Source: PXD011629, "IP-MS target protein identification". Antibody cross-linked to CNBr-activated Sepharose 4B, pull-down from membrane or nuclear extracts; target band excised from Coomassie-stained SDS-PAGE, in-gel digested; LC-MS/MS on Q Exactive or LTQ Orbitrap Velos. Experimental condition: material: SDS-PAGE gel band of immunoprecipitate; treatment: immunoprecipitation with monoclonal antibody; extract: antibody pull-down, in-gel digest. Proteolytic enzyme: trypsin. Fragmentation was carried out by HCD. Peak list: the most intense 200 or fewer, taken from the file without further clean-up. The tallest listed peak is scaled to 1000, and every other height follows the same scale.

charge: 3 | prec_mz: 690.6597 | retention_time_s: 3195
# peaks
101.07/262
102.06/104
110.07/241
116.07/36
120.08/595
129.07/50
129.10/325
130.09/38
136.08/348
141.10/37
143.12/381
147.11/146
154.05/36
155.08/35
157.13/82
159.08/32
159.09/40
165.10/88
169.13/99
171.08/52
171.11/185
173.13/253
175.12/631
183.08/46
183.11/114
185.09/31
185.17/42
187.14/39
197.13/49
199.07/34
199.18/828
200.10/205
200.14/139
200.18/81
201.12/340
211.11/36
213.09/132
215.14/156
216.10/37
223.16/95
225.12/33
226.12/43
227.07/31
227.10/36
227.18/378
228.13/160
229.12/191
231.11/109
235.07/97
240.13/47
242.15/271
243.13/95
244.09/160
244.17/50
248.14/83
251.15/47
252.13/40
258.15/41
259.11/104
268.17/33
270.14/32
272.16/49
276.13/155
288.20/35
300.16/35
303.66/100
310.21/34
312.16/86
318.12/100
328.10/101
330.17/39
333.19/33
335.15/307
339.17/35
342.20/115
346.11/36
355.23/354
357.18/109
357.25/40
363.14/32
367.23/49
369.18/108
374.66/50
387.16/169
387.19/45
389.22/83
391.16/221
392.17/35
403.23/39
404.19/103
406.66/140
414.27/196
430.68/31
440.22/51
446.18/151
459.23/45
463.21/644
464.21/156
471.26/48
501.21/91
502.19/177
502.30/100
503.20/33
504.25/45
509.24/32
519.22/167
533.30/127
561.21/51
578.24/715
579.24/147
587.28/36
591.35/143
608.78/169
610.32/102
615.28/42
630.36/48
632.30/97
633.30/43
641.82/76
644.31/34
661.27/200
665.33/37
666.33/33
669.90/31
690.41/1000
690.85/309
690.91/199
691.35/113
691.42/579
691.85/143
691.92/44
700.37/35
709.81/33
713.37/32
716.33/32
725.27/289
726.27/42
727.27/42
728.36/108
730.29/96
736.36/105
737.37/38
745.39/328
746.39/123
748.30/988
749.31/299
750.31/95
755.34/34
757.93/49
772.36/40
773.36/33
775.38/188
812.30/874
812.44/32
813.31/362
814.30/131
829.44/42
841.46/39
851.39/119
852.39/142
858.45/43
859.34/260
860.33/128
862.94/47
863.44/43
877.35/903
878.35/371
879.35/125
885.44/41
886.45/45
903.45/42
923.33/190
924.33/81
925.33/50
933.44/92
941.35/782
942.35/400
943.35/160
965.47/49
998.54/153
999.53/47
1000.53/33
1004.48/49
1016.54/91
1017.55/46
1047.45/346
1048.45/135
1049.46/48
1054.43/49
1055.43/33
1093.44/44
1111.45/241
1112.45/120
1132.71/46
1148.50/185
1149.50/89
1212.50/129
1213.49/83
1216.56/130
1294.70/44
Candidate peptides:
  LLQFQDLTGIESM(ox)DQC(cam)R: 65%
  LLQFQDLTGLESM(ox)DQC(cam)R: 15%
  LIQFQDLTGLESM(ox)DQC(cam)R: 15%
Precursor neutral mass: 2068.957 Da
Peaks accounted for, assuming the first: [(101.07, "Imm-Q"), (102.06, "Imm-E"), (120.08, "Imm-F"), (143.12, "internal-GI-28"), (159.08, "internal-TG"), (171.11, "internal-GI"), (175.12, "y1"), (187.14, "internal-LT-28"), (197.13, "internal-LT-18"), (199.18, "a2"), (200.18, "a2 13C"), (201.12, "internal-DL-28"), (215.14, "internal-LT"), (216.10, "internal-QD-28"), (225.12, "internal-IE-18"), (227.18, "b2"), (229.12, "internal-DL"), (235.07, "internal-SM(ox)"), (242.15, "internal-LQ"), (243.13, "internal-IE"), (244.09, "internal-QD"), (248.14, "internal-QF-28"), (272.16, "internal-LTG"), (276.13, "internal-QF"), (300.16, "internal-GIE"), (312.16, "internal-DLT-18"), (318.12, "y2-17"), (330.17, "internal-DLT"), (335.15, "y2"), (355.23, "b3"), (357.18, "internal-QDL"), (363.14, "y5^2+"), (374.66, "y6-64^2+"), (387.19, "internal-DLTG"), (389.22, "internal-LQF"), (391.16, "internal-FQD"), (392.17, "internal-FQD 13C"), (404.19, "internal-QFQ"), (406.66, "y6^2+"), (446.18, "y3-17"), (463.21, "y3"), (464.21, "y3 13C"), (502.30, "b4"), (504.25, "internal-FQDL"), (519.22, "internal-QFQD"), (561.21, "y4-17"), (578.24, "y4"), (579.24, "y4 13C"), (630.36, "b5"), (661.27, "y5-64"), (725.27, "y5"), (726.27, "y5 13C"), (728.36, "b6-17"), (745.39, "b6"), (746.39, "b6 13C"), (748.30, "y6-64"), (749.31, "y6-64 13C"), (750.31, "y6-64 13C2"), (812.30, "y6"), (813.31, "y6 13C"), (814.30, "y6 13C2"), (877.35, "y7-64"), (878.35, "y7-64 13C"), (879.35, "y7-64 13C2"), (923.33, "y7-18"), (924.33, "y7-18 13C"), (925.33, "y7-18 13C2"), (941.35, "y7"), (942.35, "y7 13C"), (943.35, "y7 13C2"), (998.54, "b9-18"), (1016.54, "b9"), (1017.55, "b9 13C"), (1047.45, "y9-64"), (1048.45, "y9-64 13C"), (1049.46, "y9-64 13C2"), (1054.43, "y8"), (1055.43, "y8 13C"), (1093.44, "y9-18"), (1111.45, "y9"), (1112.45, "y9 13C"), (1148.50, "y10-64"), (1149.50, "y10-64 13C"), (1212.50, "y10")]